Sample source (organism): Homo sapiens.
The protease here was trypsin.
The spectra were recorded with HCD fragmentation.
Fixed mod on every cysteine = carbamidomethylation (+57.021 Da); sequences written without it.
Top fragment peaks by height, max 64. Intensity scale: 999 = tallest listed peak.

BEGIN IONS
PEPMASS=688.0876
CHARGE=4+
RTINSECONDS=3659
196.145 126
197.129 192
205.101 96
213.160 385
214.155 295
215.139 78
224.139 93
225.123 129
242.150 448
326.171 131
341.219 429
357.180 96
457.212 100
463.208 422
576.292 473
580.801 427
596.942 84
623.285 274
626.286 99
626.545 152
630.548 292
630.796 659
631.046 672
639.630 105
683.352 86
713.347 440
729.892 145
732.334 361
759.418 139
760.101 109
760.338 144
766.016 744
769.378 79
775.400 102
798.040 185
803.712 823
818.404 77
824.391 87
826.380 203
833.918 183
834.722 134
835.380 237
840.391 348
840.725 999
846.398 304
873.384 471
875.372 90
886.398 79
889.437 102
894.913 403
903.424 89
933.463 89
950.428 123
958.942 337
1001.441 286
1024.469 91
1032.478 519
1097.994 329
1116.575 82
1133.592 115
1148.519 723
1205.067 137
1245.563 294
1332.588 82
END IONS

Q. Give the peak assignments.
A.
* 803.712 = y18+++
* 766.016 = y17+++
* 1148.519 = y8+
* 1032.478 = y15++
* 576.292 = y4+
* 873.384 = y6+
* 242.150 = int LQ
* 713.347 = y5+
* 341.219 = b3+
* 463.208 = y3+
* 894.913 = y13++
* 213.160 = b2+
* 732.334 = y16+++
* 958.942 = y14++
* 1097.994 = y16++
* 846.398 = y19+++
* 214.155 = int LQ-CO
* 1245.563 = y9+
* 1001.441 = y7+
* 623.285 = y9++
* 826.380 = y12++
* 197.129 = int LT-H2O
* 1205.067 = y18++
* 950.428 = y14-NH3++
* 639.630 = y14+++
* 357.180 = y5++
* 596.942 = y13+++
* 1332.588 = y10+
* 886.398 = y13-NH3++
* 215.139 = int LT

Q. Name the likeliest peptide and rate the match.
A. VLQLTMFQHRYSPFQCHICQR (firm)

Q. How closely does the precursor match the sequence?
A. Calculated m/z 688.0873 implies an error of +0.5 ppm.

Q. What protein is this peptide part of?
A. Zinc finger protein Rlf (RLF, Q13129), residues 1159 to 1179.

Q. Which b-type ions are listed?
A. b2 and b3.